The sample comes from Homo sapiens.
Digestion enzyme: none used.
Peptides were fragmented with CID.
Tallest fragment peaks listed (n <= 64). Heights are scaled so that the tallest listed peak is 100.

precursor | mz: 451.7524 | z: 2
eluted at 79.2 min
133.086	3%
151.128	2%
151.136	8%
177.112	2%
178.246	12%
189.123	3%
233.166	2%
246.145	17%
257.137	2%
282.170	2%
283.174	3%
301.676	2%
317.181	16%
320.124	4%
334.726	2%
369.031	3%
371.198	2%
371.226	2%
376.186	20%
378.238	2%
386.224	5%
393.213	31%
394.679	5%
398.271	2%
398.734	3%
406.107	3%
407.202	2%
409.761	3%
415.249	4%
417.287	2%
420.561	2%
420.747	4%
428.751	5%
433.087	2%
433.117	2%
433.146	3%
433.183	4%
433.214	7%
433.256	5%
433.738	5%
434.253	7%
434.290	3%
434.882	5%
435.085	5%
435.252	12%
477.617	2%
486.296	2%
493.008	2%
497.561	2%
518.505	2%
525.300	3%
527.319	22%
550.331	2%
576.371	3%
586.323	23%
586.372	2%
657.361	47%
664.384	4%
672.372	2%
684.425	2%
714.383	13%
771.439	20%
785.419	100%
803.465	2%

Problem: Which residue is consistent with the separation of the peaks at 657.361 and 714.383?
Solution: Measured gap 57.022 versus residue mass 57.021: a match to glycine (G).

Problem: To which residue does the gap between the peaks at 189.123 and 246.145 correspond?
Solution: A difference of 57.022 is observed; it matches glycine (G), residue mass 57.021.

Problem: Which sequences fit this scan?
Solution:
- FLDPLAGAV (prob. 99%)

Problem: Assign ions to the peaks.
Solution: {"y_2": 189.123, "a_2": 233.166, "y_3": 246.145, "y_4": 317.181, "b_3": 376.186, "y_6": 527.319, "b_5": 586.323, "b_6": 657.361, "b_7": 714.383, "b_8": 785.419}

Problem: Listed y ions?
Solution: y2, y3, y4 and y6.

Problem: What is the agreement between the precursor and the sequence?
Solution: The error is -0.7 ppm, given a calculated m/z of 451.7527.

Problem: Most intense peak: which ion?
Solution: m/z 785.419 is due to b_8, that is, the first 8 residues (FLDPLAGA), charge 1+.